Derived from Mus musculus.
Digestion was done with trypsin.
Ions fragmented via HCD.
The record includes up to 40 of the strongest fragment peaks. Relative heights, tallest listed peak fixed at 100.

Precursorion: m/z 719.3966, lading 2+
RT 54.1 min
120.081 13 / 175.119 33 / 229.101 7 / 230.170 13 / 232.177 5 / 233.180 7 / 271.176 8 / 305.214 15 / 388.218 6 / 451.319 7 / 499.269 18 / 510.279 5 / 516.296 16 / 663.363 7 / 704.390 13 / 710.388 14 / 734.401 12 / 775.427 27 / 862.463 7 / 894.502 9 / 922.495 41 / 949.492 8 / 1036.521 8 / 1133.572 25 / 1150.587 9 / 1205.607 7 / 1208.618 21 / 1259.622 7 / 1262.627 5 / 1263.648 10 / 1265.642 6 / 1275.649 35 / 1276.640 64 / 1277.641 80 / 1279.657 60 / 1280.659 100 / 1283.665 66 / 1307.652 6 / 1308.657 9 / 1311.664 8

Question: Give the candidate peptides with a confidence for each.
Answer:
  (+304.21)-PSSQAFPMIR, 99%

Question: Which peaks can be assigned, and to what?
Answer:
imm. F: 120.081
y1: 175.119
y2-NH3: 271.176
whole tag: 305.214
y4-NH3: 499.269
y4: 516.296
y5: 663.363
b4: 704.390
precursor-H2O^2: 710.388
y6: 734.401
b5: 775.427
y7: 862.463
a6: 894.502
b6: 922.495
y8: 949.492
y9: 1036.521
b8: 1150.587

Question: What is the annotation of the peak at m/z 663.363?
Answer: m/z 663.363 corresponds to y5, i.e. the last 5 residues (FPMIR), charge 1+.

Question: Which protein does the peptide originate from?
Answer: Protein piccolo (Pclo, Q9QYX7), residues 2767 to 2776.

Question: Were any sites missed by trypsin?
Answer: Missed cleavages: none.

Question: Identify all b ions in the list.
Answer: b4, b5, b6 and b8.